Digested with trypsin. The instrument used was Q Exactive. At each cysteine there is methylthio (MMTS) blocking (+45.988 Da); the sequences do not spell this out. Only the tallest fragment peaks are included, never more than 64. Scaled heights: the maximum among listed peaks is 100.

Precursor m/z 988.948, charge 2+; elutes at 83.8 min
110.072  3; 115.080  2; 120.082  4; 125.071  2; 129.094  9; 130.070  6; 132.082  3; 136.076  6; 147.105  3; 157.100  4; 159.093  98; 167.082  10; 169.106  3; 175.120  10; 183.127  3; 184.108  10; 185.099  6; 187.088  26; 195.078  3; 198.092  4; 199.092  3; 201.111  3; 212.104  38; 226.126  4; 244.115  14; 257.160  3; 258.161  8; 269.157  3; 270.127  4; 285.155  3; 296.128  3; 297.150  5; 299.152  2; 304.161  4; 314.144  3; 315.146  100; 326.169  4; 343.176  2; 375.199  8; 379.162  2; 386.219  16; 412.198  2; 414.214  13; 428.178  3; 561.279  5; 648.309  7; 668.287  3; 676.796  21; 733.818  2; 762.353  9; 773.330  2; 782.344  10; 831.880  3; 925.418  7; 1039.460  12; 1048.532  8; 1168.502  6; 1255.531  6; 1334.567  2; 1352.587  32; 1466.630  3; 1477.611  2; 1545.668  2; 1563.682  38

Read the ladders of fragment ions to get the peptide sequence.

Neutral precursor mass: 1975.881 Da, from m/z 988.948 at charge 2+.

y fragments, read from the C-terminus, starting with one water and one proton (19.018):
y1 175.120: +156.102 = R
y2 304.161: +129.041 = E
y3 375.199: +71.038 = A
y4 561.279: +186.080 = W
y5 648.309: +87.030 = S
y6 762.353: +114.044 = N
y7 925.418: +163.065 = Y
y8 1039.460: +114.042 = N
y9 1168.502: +129.042 = E
y10 1255.531: +87.029 = S
y11 1352.587: +97.056 = P
y12 1466.630: +114.043 = N
y13 1563.682: +97.052 = P
Final y -> MH+: 413.21 = a stretch that the mass alone does not identify

b series, N-terminal end first, starting from the mass of a proton (1.007):
b? 315.146: +314.139 = a gap consistent with Q + W
b? 414.214: +99.068 = V

These singly charged ions give only part of the sequence: <314.139>VPNPSENYNSWAER.

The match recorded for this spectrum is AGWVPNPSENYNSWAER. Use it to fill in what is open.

AGW weighs 314.138, for the gap of 314.139.
Whole peptide: calculated 1975.881 Da, measured 1975.881.

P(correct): 0.99
Peak assignments: {"immonium Y": 136.08, "immonium W": 159.09, "y1": 175.12, "internal-PN-CO": 184.11, "internal-PN": 212.10, "y2": 304.16, "b3": 315.15, "internal-GWV": 343.18, "y3": 375.20, "a4": 386.22, "b4": 414.21, "internal-NPSE": 428.18, "y4": 561.28, "y5": 648.31, "y11-NH3(2+)": 668.29, "y11(2+)": 676.80, "y12(2+)": 733.82, "y6": 762.35, "y13(2+)": 782.34, "y14(2+)": 831.88, "y7": 925.42, "y8": 1039.46, "y9": 1168.50, "y10": 1255.53, "y11-H2O": 1334.57, "y11": 1352.59, "y12": 1466.63, "y13-H2O": 1545.67, "y13": 1563.68}